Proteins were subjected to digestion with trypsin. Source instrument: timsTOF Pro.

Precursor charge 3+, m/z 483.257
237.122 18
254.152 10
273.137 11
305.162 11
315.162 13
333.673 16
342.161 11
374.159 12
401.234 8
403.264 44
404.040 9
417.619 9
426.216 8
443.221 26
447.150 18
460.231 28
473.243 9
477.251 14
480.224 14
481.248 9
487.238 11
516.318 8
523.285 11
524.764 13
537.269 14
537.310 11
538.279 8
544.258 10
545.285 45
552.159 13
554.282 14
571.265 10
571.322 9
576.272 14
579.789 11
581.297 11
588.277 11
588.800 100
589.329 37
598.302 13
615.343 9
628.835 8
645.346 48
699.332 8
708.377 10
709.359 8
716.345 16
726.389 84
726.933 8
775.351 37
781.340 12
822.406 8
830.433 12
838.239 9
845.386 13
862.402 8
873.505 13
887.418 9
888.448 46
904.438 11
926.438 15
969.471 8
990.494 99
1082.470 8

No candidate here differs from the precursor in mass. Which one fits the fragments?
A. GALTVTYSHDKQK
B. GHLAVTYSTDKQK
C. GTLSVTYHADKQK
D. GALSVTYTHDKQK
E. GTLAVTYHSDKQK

Candidate C. Matched fragment ions of the b and y series: 1 for A, 1 for B, 7 for C, 2 for D and 3 for E.

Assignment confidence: near certain, 99%
Ions assigned: 254.152 is b3-H2O | 315.162 is int ADK | 403.264 is y3 | 443.221 is int ADKQ | 477.251 is p-H2O+++ | 487.238 is y8-NH3++ | 545.285 is y9++ | 571.322 is y5-H2O | 579.789 is y10-H2O++ | 588.800 is y10++ | 589.329 is y5 | 645.346 is y11++ | 708.377 is y6-H2O | 709.359 is y6-NH3 | 726.389 is y6 | 990.494 is y8